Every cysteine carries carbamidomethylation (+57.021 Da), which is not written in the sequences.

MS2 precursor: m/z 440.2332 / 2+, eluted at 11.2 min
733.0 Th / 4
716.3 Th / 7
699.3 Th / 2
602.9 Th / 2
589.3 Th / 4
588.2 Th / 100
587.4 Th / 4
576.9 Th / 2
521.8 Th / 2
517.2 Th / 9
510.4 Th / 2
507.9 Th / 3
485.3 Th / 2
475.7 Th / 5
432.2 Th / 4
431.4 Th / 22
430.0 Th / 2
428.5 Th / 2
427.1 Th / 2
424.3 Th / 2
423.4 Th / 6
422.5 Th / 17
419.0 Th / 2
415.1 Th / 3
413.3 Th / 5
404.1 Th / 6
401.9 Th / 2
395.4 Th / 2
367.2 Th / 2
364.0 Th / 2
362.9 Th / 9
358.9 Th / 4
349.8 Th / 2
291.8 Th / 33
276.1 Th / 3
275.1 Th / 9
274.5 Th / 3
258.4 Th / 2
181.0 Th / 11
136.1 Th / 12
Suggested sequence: YQAIQEK
Confidence in the match: 99%
Mods: none; Precursor error: +2.3 ppm; Matched intensity: 63%; From protein: Amino acid ABC transporter substrate-binding protein (PAAT family) /amino acid ABC transporter membrane protein (PAAT family) (C8U37_12315, A0A2T5IBW2); Precursor neutral mass: 878.452 Da; Residues whose order the peaks leave open: Y1-Q2, E6-K7
Labelled peaks: 275.1 -> b2-NH3; 276.1 -> y2; 291.8 -> b2; 362.9 -> b3; 364.0 -> b3+i; 404.1 -> y3; 431.4 -> p-H2O^2; 517.2 -> y4; 588.2 -> y5; 589.3 -> y5+i; 699.3 -> y6-NH3

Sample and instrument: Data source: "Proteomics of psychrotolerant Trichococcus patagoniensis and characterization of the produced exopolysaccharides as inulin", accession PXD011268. Taxon: Trichococcus patagoniensis. Recorded for this sample: strain: DSM 18806T; material: cells; treatment: growth at 30 °C; extract: French press lysate, in-gel tryptic digest; fraction: gel slice a. Digest: trypsin. Spectra were recorded on LTQ Orbitrap using CID fragmentation. The fragment scans are low resolution (about ±0.5 m/z).